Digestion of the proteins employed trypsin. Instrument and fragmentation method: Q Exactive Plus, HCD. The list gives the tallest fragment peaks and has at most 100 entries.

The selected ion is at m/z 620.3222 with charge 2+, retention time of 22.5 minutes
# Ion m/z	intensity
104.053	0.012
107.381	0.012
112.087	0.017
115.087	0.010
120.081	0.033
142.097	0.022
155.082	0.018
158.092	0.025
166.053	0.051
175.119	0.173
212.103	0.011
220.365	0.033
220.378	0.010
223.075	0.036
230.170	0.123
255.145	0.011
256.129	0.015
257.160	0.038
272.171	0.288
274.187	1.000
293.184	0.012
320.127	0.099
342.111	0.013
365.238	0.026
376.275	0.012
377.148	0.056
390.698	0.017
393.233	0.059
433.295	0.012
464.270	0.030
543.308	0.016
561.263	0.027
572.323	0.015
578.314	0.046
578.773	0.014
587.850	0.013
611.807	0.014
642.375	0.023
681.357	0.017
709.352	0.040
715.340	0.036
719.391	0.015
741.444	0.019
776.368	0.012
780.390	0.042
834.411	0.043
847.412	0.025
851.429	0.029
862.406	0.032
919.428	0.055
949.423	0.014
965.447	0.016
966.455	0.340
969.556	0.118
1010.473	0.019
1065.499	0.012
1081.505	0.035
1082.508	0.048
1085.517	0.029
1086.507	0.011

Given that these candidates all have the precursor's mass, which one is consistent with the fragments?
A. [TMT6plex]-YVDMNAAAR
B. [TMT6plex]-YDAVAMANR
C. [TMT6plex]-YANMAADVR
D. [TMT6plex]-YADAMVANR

Option C: [TMT6plex]-YANMAADVR. The b and y ion matches total 3 for A, 3 for B, 11 for C and 5 for D.

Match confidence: confident, 99%
Peak assignments: 175.119 y1, 274.187 y2, 776.368 y7, 847.412 y8, 393.233 b1, 464.270 b2, 578.314 b3, 709.352 b4, 780.390 b5, 851.429 b6, 966.455 b7, 158.092 y1-NH3, 257.160 y2-NH3, 949.423 b7-NH3, 365.238 a1, 681.357 a4, 611.807 parent-NH3²⁺, 104.053 imm(M), 112.087 imm(R-NH3), 230.170 cleaved tag